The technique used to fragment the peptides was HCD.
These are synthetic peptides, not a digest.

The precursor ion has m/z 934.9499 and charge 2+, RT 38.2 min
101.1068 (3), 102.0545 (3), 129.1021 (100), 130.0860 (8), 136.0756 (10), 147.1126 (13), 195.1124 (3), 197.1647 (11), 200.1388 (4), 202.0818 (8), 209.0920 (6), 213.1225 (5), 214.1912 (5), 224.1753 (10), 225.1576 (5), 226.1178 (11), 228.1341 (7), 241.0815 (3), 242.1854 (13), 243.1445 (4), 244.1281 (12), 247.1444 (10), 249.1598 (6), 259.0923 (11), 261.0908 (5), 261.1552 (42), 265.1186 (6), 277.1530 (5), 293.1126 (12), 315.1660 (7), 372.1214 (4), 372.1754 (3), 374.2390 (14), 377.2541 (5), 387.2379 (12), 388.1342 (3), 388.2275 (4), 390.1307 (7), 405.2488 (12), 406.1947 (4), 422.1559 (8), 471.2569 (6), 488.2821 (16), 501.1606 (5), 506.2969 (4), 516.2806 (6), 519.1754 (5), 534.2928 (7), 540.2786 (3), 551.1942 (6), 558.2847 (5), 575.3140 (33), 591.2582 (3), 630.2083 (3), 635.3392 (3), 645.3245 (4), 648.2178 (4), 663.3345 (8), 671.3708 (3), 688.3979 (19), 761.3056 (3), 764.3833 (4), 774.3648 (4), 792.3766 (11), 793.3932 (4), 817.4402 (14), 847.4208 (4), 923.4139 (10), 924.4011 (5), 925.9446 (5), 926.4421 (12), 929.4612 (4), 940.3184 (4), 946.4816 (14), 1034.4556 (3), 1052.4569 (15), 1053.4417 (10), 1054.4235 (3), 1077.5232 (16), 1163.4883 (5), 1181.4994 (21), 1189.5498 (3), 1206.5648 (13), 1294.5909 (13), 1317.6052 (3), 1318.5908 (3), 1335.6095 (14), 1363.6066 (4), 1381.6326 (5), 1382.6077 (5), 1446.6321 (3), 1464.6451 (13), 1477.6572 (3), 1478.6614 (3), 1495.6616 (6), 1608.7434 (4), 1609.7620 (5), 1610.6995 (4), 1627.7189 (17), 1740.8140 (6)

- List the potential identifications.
  KLYEEEMEELSNLNK
Chance of being right: 99%

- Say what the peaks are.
  101.1068  a1
102.0545  imm E
129.1021  y1-H2O
130.0860  y1-NH3
136.0756  imm Y
147.1126  y1
200.1388  NL-CO internal
202.0818  SN internal
214.1912  a2
224.1753  b2-H2O
225.1576  b2-NH3
228.1341  NL internal
241.0815  EE-H2O internal
242.1854  b2
243.1445  y2-H2O
244.1281  y2-NH3
249.1598  LY-CO internal
259.0923  EE internal
261.0908  EM internal
261.1552  y2
265.1186  YE-CO internal
277.1530  LY internal
293.1126  YE internal
315.1660  LSN internal
372.1214  EEM-H2O internal
372.1754  EEL internal
374.2390  y3
377.2541  a3
387.2379  b3-H2O
388.1342  EEE internal
390.1307  EEM internal
405.2488  b3
406.1947  LYE internal
422.1559  YEE internal
471.2569  y4-NH3
488.2821  y4
506.2969  a4
516.2806  b4-H2O
519.1754  EEEM internal
534.2928  b4
551.1942  YEEE internal
558.2847  y5-NH3
575.3140  y5
591.2582  b9++
635.3392  a5
645.3245  b5-H2O
663.3345  b5
671.3708  y6-NH3
688.3979  y6
764.3833  a6
774.3648  b6-H2O
792.3766  b6
817.4402  y7
923.4139  b7
925.9446  p-H2O++
926.4421  p-NH3++
929.4612  y8-NH3
946.4816  y8
1034.4556  b8-H2O
1052.4569  b8
1077.5232  y9
1163.4883  b9-H2O
1181.4994  b9
1189.5498  y10-NH3
1206.5648  y10
1294.5909  b10
1317.6052  y11-H2O
1318.5908  y11-NH3
1335.6095  y11
1363.6066  b11-H2O
1446.6321  y12-H2O
1464.6451  y12
1477.6572  b12-H2O
1478.6614  b12-H2O isotope
1495.6616  b12
1608.7434  b13
1610.6995  y13-NH3
1627.7189  y13

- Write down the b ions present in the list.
  b2, b3, b4, b5, b6, b7, b8, b9, b10, b12 and b13.